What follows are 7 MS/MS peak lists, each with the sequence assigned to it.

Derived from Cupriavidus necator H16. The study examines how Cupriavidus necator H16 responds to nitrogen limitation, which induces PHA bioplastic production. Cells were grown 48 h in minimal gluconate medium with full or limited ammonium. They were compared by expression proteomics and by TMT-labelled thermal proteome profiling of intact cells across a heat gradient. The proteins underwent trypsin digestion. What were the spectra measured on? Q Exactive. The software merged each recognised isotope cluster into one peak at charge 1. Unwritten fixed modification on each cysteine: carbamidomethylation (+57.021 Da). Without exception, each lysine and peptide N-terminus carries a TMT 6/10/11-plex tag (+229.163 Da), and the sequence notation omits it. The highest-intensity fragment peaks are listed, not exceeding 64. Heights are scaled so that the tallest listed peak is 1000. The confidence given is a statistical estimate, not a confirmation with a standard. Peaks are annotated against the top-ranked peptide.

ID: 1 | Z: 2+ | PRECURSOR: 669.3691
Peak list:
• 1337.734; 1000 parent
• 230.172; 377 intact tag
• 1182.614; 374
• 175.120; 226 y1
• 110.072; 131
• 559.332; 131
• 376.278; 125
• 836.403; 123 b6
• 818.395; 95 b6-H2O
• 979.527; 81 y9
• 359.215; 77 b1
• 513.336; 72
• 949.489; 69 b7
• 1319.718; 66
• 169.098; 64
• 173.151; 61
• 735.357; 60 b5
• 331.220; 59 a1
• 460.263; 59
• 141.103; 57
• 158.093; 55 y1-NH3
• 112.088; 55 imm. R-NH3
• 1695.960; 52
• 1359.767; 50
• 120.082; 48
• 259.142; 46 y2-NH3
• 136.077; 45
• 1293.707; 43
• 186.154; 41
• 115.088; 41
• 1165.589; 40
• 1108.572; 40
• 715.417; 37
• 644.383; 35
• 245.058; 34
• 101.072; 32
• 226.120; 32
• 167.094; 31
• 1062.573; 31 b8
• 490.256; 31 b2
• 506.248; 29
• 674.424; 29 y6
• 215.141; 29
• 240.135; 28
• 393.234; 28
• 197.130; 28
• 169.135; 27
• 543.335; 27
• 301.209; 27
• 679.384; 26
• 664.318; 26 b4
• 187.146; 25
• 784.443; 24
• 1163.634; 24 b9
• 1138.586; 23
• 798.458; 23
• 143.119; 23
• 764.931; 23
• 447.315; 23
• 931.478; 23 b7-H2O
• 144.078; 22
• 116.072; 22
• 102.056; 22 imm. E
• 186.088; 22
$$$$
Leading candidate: EMSSATLLTR
Confidence: secure, 99%
Explained intensity: 53% | Order taken from the database: none

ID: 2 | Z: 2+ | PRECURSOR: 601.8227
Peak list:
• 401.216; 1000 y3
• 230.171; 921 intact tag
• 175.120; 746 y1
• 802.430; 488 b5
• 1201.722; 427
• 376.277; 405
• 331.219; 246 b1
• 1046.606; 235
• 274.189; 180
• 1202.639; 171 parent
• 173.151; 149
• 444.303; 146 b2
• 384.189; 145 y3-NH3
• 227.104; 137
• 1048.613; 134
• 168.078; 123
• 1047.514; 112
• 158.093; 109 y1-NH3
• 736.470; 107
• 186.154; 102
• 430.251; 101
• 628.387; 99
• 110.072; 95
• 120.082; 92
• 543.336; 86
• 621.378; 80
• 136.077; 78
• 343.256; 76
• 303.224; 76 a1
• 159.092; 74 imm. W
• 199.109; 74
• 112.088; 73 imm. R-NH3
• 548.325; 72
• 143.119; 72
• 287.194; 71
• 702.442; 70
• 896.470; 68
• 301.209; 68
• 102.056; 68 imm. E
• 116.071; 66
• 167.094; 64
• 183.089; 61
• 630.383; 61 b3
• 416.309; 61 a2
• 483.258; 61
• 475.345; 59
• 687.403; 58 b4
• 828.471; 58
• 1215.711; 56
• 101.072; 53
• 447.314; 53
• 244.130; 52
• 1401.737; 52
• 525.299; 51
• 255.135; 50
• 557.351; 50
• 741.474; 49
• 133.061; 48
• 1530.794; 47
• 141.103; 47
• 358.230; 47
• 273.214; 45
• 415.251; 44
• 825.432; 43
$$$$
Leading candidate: TIWGDPER
Confidence: probable, 95%
Explained intensity: 50% | Order taken from the database: P6-E7

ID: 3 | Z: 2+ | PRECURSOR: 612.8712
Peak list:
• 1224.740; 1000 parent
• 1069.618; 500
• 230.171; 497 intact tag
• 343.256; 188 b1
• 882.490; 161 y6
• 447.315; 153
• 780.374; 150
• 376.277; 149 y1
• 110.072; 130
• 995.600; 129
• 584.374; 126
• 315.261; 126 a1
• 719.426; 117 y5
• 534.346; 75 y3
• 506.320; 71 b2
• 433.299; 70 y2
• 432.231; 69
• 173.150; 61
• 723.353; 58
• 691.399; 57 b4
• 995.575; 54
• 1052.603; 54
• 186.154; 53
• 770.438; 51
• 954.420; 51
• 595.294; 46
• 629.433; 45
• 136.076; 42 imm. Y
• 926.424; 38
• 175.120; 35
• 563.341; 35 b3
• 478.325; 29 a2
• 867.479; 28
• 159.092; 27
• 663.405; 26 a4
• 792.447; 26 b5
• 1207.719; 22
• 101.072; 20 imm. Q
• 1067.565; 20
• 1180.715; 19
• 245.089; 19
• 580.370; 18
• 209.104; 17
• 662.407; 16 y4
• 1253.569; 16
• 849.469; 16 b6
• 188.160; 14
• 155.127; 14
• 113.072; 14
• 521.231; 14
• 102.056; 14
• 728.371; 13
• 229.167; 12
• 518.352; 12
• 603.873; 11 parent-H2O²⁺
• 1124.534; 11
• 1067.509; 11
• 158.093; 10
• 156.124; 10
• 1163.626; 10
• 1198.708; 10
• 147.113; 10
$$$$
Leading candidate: LYGQTGK
Confidence: secure, 99%
Explained intensity: 56% | Order taken from the database: none

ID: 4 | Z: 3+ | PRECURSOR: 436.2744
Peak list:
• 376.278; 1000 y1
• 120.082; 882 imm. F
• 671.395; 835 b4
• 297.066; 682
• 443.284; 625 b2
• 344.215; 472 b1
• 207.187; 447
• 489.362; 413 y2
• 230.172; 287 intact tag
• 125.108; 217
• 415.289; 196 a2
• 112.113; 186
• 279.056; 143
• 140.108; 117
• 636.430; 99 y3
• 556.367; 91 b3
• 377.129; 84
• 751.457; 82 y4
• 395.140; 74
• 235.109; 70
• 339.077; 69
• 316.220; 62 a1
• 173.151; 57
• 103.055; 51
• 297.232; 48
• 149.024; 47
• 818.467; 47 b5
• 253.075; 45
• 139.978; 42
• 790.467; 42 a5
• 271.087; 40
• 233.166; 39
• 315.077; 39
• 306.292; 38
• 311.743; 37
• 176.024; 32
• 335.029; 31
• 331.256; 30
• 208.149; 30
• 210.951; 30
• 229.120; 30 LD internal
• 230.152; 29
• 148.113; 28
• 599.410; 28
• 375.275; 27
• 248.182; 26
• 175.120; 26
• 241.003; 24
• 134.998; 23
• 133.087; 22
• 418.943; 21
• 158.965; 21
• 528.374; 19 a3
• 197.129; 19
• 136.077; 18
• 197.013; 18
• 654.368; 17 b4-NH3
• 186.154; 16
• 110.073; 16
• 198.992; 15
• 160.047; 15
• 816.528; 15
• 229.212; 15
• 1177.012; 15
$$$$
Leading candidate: NVLDFLK
Confidence: secure, 99%
Explained intensity: 62% | Order taken from the database: none

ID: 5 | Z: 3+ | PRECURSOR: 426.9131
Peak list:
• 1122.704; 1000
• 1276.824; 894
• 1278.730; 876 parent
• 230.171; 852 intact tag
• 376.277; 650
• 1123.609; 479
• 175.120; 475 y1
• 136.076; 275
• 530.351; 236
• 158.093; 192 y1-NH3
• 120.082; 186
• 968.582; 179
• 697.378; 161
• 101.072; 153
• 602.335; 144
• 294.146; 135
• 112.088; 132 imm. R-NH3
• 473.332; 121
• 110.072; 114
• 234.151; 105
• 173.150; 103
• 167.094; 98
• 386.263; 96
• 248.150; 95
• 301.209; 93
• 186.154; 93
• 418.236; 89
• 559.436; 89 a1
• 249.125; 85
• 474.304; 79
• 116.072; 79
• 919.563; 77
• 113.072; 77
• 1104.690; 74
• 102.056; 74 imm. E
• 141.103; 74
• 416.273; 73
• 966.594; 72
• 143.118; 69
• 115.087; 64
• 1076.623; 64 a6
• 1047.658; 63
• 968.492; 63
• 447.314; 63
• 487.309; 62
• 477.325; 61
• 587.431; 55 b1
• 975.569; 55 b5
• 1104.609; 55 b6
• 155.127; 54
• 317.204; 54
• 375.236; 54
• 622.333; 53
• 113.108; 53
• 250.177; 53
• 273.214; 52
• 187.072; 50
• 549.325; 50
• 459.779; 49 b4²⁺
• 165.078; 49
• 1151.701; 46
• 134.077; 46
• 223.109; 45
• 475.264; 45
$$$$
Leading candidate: KMAEGER
Confidence: probable, 90%
Explained intensity: 29% | Order taken from the database: M2-E4

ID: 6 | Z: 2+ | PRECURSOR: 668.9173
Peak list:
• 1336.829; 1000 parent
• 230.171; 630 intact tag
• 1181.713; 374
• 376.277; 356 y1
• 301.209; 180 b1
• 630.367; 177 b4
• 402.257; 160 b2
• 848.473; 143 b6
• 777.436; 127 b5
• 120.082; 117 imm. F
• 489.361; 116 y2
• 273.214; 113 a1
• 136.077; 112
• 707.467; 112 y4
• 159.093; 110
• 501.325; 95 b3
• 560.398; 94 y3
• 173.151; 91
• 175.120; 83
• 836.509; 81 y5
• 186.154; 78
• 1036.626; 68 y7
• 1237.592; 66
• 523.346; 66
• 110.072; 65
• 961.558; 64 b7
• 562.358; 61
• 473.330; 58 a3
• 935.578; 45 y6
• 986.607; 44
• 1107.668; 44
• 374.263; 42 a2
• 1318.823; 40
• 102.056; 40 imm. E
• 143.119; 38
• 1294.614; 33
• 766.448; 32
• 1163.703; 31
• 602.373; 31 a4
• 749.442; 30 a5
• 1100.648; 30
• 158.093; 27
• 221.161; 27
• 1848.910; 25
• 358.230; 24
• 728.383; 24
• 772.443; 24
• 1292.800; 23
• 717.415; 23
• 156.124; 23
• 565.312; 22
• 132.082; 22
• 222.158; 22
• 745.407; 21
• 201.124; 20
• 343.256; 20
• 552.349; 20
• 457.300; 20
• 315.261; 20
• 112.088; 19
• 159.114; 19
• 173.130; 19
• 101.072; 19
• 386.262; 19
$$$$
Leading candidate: ATVEFALK
Confidence: secure, 99%
Explained intensity: 67% | Order taken from the database: none

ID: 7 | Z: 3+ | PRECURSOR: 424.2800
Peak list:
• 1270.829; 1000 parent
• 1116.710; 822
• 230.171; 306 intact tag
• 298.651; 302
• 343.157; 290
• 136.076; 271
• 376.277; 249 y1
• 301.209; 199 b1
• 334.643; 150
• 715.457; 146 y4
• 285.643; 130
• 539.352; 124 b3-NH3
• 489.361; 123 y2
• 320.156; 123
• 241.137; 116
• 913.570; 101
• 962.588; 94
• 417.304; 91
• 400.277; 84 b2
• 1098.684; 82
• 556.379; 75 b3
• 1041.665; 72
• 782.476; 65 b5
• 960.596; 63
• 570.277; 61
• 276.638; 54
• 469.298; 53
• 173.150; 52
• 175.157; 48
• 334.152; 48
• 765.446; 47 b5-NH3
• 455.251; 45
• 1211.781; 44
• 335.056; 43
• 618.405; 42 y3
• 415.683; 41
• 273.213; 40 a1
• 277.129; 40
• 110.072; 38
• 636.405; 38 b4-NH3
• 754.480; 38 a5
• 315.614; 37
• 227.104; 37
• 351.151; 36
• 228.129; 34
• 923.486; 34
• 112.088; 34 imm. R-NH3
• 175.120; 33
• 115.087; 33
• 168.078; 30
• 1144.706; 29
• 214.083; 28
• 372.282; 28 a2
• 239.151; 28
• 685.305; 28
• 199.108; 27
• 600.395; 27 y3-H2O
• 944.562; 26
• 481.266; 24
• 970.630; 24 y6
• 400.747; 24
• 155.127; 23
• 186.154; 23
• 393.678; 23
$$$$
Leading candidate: AVRPEIK
Confidence: secure, 99%
Explained intensity: 41% | Order taken from the database: none